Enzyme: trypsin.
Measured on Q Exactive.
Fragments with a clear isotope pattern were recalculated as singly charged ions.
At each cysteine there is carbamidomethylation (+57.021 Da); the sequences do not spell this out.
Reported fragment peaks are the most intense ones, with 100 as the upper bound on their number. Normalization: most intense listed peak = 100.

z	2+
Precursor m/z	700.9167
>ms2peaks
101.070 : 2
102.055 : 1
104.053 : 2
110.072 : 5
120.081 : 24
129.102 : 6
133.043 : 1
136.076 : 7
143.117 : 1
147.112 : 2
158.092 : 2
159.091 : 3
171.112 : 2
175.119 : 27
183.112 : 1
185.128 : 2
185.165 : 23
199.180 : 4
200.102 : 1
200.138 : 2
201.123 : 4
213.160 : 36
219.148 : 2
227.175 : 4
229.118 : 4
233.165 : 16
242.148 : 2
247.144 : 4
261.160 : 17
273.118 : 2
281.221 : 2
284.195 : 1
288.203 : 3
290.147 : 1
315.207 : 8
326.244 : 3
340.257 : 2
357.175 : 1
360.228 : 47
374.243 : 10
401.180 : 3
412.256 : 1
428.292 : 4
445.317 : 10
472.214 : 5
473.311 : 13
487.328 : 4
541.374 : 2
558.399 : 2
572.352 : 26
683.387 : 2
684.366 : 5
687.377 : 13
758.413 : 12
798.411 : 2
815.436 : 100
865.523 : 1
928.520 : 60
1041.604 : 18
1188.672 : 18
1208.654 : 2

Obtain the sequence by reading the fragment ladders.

Since the precursor at m/z 700.9167 has charge 2+, its neutral mass is 1399.819 Da.

y fragments, read from the C-terminus, starting with one water and one proton (19.018):
y1 175.119: +156.101 = R
y2 288.203: +113.084 = L/I
y ion 572.352: +284.149 = maybe Q + R; order not shown
y ion 687.377: +115.025 = D
y ion 758.413: +71.036 = A
y ion 815.436: +57.023 = G
y ion 928.520: +113.084 = L/I
y ion 1041.604: +113.084 = L/I
y ion 1188.672: +147.068 = F
Beyond the last y ion, up to the whole peptide (MH+): 212.15 = maybe L/I + V; order not shown

b series, reading in from the N-terminus, initial value a proton (1.007):
b2 213.160: +212.153 = maybe L/I + V; order not shown
b3 360.228: +147.068 = F
b4 473.311: +113.083 = L/I

Sequence with mass gaps: (212.153 Da)FLLGAD(284.149 Da)LR. Leu and Ile weigh the same, so both are written L.

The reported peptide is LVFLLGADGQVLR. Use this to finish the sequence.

212.153 Da is LV, whose residues add up to 212.152.
284.149 Da is GQV, whose residues add up to 284.148.
Its calculated mass is 1399.819 Da, and the precursor gives 1399.819.

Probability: 99%
Peaks accounted for: 175.119 = y1; 288.203 = y2; 572.352 = y5; 687.377 = y6; 758.413 = y7; 815.436 = y8; 928.520 = y9; 1041.604 = y10; 1188.672 = y11; 213.160 = b2; 360.228 = b3; 473.311 = b4; 158.092 = y1-NH3; 798.411 = y8-NH3; 185.165 = a2; 445.317 = a4; 143.117 = internal LG-CO; 171.112 = internal LG; 199.180 = internal LL-CO; 219.148 = internal VF-CO; 227.175 = internal LL; 233.165 = internal FL-CO; 242.148 = internal LGA; 247.144 = internal VF; 261.160 = internal FL; 284.195 = internal LLG; 357.175 = internal LGAD; 374.243 = internal FLL; 101.070 = immonium Q; 120.081 = immonium F